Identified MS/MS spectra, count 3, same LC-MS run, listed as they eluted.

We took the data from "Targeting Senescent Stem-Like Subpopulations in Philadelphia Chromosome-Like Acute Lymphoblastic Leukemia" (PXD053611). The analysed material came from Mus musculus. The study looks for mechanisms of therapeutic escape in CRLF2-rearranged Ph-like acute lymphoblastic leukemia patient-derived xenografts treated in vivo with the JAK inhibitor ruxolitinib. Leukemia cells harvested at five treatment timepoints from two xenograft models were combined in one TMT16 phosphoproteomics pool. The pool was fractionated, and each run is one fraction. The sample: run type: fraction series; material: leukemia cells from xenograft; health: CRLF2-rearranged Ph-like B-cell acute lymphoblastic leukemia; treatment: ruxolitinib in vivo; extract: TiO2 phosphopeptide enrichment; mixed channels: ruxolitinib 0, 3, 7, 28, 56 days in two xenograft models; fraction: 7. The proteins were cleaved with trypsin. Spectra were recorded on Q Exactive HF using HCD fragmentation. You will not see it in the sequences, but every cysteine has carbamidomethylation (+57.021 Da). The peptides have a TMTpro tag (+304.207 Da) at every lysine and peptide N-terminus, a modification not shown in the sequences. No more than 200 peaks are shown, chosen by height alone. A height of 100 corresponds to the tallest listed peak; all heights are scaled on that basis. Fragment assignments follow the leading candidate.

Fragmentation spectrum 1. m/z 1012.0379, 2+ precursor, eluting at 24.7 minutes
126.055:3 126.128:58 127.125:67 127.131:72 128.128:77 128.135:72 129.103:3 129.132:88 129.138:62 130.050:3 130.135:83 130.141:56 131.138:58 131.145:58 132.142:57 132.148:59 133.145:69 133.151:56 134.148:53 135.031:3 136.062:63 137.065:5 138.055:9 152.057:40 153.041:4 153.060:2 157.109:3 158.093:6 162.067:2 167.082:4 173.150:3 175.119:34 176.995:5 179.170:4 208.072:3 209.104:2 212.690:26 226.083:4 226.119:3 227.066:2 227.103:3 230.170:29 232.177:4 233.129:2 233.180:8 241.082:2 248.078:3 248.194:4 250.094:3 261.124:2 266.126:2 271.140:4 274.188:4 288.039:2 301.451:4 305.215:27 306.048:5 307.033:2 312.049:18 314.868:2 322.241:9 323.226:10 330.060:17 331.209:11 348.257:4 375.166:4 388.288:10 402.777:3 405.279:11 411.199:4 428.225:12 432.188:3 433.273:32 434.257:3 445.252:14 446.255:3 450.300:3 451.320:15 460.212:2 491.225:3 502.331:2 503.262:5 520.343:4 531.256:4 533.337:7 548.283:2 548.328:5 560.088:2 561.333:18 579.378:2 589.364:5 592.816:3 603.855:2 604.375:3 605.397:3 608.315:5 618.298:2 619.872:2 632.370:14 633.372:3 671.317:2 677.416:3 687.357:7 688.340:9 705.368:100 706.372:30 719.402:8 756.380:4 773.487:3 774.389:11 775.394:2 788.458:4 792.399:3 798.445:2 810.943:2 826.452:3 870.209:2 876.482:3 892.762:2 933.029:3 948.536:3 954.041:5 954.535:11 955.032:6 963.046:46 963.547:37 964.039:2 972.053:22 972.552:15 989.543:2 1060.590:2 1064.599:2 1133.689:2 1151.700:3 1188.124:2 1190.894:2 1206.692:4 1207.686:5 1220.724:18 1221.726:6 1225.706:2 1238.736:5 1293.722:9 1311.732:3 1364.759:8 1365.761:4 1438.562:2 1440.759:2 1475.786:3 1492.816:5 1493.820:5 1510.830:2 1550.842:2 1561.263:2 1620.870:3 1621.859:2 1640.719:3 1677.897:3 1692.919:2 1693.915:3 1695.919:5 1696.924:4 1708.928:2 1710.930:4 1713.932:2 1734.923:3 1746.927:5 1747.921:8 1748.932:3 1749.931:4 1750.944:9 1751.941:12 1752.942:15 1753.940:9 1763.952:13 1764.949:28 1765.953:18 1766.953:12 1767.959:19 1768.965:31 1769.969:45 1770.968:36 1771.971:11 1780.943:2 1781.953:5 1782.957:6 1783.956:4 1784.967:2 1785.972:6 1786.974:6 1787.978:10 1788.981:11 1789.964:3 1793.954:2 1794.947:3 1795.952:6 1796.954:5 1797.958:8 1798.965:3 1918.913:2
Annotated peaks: 175.119 [y1], 274.188 [y2], 331.209 [y3], 445.252 [y4], 608.315 [y5], 705.368 [y6], 433.273 [b1], 561.333 [b2], 632.370 [b3], 719.402 [b4], 1151.700 [b5], 157.109 [y1-H2O], 158.093 [y1-NH3], 428.225 [y4-NH3], 688.340 [y6-NH3], 774.389 [y7-H3PO4], 1206.692 [y8-H3PO4], 603.855 [y8-H3PO4^2+], 1293.722 [y9-H3PO4], 1364.759 [y10-H3PO4], 1492.816 [y11-H3PO4], 1133.689 [b5-H2O], 1220.724 [b6-H3PO4], 826.452 [b10-H3PO4^2+], 405.279 [a1], 533.337 [a2], 604.375 [a3], 963.046 [p-H3PO4^2+], 271.140 [int. NGV], 375.166 [int. PYN], 432.188 [int. PYNG], 531.256 [int. PYNGV], 305.215 [intact tag], 126.128 [tag reporter], 127.125 [tag reporter], 127.131 [tag reporter], 128.128 [tag reporter], 128.135 [tag reporter], 129.132 [tag reporter], 129.138 [tag reporter], 130.135 [tag reporter], 130.141 [tag reporter], 131.138 [tag reporter], 131.145 [tag reporter], 132.142 [tag reporter], 132.148 [tag reporter], 133.145 [tag reporter], 133.151 [tag reporter], 134.148 [tag reporter], 446.255 [y4 13C], 633.372 [b3 13C], 706.372 [y6 13C], 775.394 [y7-H3PO4 13C], 963.547 [p-H3PO4^2+ 13C], 1207.686 [y8-H3PO4 13C], 1221.726 [b6-H3PO4 13C], 1365.761 [y10-H3PO4 13C], 1493.820 [y11-H3PO4 13C]
Top hit: QQASKS[Phospho]PYNGVR - very high, 99%
Mods: phosphorylation on S6
Calculated mass: 2022.0545 Da
Bond coverage: 11 of 11

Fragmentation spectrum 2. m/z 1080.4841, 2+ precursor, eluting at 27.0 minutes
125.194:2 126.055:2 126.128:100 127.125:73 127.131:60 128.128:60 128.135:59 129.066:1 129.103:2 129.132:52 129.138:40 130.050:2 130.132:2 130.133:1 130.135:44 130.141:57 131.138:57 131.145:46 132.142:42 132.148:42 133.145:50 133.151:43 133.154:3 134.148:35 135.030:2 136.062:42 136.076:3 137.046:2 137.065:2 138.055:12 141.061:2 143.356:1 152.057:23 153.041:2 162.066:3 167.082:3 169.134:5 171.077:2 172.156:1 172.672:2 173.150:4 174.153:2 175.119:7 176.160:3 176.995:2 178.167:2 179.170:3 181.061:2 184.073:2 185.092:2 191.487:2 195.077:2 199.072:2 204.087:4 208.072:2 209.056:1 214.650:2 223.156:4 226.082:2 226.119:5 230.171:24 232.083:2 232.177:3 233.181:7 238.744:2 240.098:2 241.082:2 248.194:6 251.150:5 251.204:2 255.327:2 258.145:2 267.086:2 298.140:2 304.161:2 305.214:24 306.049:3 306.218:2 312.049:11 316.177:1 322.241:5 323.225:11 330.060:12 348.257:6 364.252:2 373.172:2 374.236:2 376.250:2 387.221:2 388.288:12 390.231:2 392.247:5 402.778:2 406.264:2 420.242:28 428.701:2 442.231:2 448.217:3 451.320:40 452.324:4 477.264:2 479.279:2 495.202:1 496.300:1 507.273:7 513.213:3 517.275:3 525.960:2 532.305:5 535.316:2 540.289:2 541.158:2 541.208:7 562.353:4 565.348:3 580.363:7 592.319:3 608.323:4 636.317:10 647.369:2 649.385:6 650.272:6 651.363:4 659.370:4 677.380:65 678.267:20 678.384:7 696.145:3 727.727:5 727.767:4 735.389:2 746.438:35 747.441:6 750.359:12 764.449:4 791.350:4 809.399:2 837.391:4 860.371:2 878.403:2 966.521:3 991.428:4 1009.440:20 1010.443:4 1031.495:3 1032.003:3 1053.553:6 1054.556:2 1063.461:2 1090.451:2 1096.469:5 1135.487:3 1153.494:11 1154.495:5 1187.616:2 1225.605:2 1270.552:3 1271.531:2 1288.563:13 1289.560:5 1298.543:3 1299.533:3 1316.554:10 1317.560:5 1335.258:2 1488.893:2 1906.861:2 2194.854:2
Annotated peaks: 451.320 [y1], 580.363 [y2], 420.242 [b1], 507.273 [b2], 636.317 [b3], 750.359 [b4], 837.391 [b5], 1009.440 [b7], 1096.469 [b8], 1153.494 [b9], 1316.554 [b10], 562.353 [y2-H2O], 649.385 [y3-H3PO4], 746.438 [y4-H3PO4], 966.521 [y6-H3PO4], 1053.553 [y7-H3PO4], 1225.605 [y9-H3PO4], 991.428 [b7-H2O], 1135.487 [b9-H2O], 1298.543 [b10-H2O], 392.247 [a1], 479.279 [a2], 608.323 [a3], 809.399 [a5], 1288.563 [a10], 1031.495 [p-H3PO4^2+], 136.076 [immonium Y], 305.214 [intact tag], 126.128 [tag reporter], 127.125 [tag reporter], 127.131 [tag reporter], 128.128 [tag reporter], 128.135 [tag reporter], 129.132 [tag reporter], 129.138 [tag reporter], 130.132 [tag reporter], 130.133 [tag reporter], 130.135 [tag reporter], 130.141 [tag reporter], 131.138 [tag reporter], 131.145 [tag reporter], 132.142 [tag reporter], 132.148 [tag reporter], 133.145 [tag reporter], 133.151 [tag reporter], 133.154 [tag reporter], 134.148 [tag reporter], 306.218 [intact tag 13C], 452.324 [y1 13C], 747.441 [y4-H3PO4 13C], 1010.443 [b7 13C], 1032.003 [p-H3PO4^2+ 13C], 1054.556 [y7-H3PO4 13C], 1154.495 [b9 13C], 1289.560 [a10 13C], 1317.560 [b10 13C]
Top hit: DSENSGDSGYPS[Phospho]EK - very high, 99%
Mods: phosphorylation on S12
Calculated mass: 2158.9553 Da
Bond coverage: 11 of 13

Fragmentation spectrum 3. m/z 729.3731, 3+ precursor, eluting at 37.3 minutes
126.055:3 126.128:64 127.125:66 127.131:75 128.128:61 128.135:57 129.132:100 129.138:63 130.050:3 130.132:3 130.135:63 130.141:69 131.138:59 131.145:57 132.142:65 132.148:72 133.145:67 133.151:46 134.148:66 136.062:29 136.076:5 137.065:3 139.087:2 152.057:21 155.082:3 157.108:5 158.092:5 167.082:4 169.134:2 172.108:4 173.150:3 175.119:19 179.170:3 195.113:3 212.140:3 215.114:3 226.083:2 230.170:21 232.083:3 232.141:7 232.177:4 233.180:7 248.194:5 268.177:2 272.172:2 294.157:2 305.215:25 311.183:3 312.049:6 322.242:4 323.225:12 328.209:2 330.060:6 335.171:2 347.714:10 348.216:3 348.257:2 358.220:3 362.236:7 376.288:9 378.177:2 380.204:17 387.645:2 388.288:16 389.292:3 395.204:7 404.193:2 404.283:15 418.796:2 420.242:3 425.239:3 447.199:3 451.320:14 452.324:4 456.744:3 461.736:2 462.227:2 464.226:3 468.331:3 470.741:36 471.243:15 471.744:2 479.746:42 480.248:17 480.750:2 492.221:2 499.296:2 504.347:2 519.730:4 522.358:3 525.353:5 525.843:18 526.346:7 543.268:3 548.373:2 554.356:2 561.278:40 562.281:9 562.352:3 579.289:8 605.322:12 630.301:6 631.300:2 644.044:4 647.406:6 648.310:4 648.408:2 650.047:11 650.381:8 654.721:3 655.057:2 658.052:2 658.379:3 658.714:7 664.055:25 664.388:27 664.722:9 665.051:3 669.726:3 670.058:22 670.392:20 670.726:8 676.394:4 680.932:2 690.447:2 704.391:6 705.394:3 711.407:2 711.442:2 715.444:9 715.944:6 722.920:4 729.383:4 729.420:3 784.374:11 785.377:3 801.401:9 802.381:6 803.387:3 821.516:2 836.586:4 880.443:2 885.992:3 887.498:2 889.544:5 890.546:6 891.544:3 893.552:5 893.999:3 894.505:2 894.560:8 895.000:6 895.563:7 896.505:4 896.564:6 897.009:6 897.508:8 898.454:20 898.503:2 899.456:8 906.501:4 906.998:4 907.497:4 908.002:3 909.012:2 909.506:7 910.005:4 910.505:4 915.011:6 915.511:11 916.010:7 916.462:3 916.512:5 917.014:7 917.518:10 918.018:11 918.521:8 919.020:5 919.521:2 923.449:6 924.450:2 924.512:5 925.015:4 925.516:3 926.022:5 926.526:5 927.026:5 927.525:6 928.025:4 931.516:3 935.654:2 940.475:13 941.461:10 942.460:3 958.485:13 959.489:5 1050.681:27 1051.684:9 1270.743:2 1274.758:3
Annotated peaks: 175.119 [y1], 232.141 [y2], 395.204 [y3], 404.283 [b1], 836.586 [b2], 418.796 [b2^2+], 935.654 [b3], 468.331 [b3^2+], 1050.681 [b4], 525.843 [b4^2+], 554.356 [b5^2+], 680.932 [b7^2+], 157.108 [y1-H2O], 158.092 [y1-NH3], 215.114 [y2-NH3], 378.177 [y3-NH3], 464.226 [y4-H3PO4], 561.278 [y5-H3PO4], 519.730 [y9-H3PO4^2+], 715.444 [b8-H3PO4^2+], 376.288 [a1], 311.183 [int. GPR], 647.406 [int. KVD], 136.076 [immonium Y], 305.215 [intact tag], 126.128 [tag reporter], 127.125 [tag reporter], 127.131 [tag reporter], 128.128 [tag reporter], 128.135 [tag reporter], 129.132 [tag reporter], 129.138 [tag reporter], 130.132 [tag reporter], 130.135 [tag reporter], 130.141 [tag reporter], 131.138 [tag reporter], 131.145 [tag reporter], 132.142 [tag reporter], 132.148 [tag reporter], 133.145 [tag reporter], 133.151 [tag reporter], 134.148 [tag reporter], 526.346 [b4^2+ 13C], 562.281 [y5-H3PO4 13C], 648.408 [int. KVD 13C], 715.944 [b8-H3PO4^2+ 13C], 1051.684 [b4 13C]
Top hit: VKVDGPRS[Phospho]PS[Phospho]YGR - very high, 99%
Mods: phosphorylation on S8 and phosphorylation on S10
Calculated mass: 2185.0943 Da
Bond coverage: 9 of 12